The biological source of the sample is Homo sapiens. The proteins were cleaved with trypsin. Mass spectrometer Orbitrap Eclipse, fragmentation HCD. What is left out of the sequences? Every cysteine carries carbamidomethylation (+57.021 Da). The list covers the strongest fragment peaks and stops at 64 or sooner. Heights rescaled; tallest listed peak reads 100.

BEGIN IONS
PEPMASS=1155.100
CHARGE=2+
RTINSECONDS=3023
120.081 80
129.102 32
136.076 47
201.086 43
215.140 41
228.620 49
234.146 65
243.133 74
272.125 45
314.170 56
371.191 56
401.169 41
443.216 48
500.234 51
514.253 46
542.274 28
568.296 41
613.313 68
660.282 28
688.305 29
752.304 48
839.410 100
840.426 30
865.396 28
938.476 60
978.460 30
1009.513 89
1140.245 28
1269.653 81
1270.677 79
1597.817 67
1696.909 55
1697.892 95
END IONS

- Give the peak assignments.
  120.081 is imm. F | 129.102 is y1-H2O | 201.086 is internal EA | 215.140 is a2 | 234.146 is y2 | 243.133 is b2 | 272.125 is internal AEA | 314.170 is b3 | 371.191 is internal AEAV | 401.169 is internal EAEA | 443.216 is b4 | 514.253 is b5 | 613.313 is b6 | 839.410 is y7 | 840.426 is y15-NH3²⁺ | 938.476 is y8 | 1009.513 is y9 | 1269.653 is y11 | 1597.817 is y14

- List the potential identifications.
  LEAEAVVNDVLFAVNNMFVSK [99%]